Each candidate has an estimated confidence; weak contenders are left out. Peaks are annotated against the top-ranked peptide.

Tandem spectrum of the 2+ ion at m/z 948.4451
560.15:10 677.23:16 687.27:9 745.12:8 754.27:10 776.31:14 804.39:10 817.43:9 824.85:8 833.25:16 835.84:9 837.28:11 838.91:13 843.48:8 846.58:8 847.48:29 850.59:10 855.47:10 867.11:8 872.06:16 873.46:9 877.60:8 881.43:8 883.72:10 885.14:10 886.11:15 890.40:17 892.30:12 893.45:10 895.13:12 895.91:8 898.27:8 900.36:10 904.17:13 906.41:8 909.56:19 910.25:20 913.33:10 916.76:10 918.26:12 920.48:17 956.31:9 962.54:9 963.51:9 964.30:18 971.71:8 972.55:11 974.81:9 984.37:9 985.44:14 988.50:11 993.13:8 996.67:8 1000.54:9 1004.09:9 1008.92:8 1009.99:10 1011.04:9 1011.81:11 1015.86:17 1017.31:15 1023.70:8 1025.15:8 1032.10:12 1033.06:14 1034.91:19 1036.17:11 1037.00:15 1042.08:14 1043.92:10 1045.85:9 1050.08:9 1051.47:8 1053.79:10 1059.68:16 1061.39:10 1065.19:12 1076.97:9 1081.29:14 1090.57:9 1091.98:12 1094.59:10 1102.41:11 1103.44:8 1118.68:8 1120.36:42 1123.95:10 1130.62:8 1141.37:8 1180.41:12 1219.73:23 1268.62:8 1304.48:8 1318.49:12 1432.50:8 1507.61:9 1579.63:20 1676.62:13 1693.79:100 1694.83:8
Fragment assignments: y8 = 964.30 | y10 = 1120.36 | y12 = 1318.49 | y15++ = 855.47 | b6 = 677.23 | b7 = 776.31 | b12 = 1304.48 | b13 = 1432.50 | b14 = 1579.63 | b15 = 1693.79 | b5-H2O = 560.15 | b15-NH3 = 1676.62 | b8 or y7-NH3 = 833.25 | b15 M+1 = 1694.83
Suggested sequence: DAPMYVVGVNEEKFNPS
Estimated probability: 99%
Modified residues: none
Monoisotopic mass: 1894.8771 Da
Share of listed intensity explained: 24%
Cleavages seen: 9 of 16
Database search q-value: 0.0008
Protein: Glyceraldehyde-3-phosphate dehydrogenase 1 (tdh1, P78958)
Protein's organism: Schizosaccharomyces pombe
Neutral mass: 1894.876 Da
Termini: one end was not made by the enzyme
Residues whose order the peaks leave open: D1-A2, P3-Y5, G8-V9, N10-E12, P16-S17

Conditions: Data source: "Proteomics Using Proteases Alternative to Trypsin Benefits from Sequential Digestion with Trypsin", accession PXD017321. Sampled organism(s): Schizosaccharomyces pombe OY26. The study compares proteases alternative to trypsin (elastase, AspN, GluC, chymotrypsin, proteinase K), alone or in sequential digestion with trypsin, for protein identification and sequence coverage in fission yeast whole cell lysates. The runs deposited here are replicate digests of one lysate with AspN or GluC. Sample details: strain: oy26; material: whole cell lysate; extract: in-gel digest with AspN. The digesting enzyme was Asp-N. MS instrument: LTQ Orbitrap Elite | fragmentation: CID. Fragment masses are of low resolution, good to about 0.5 m/z.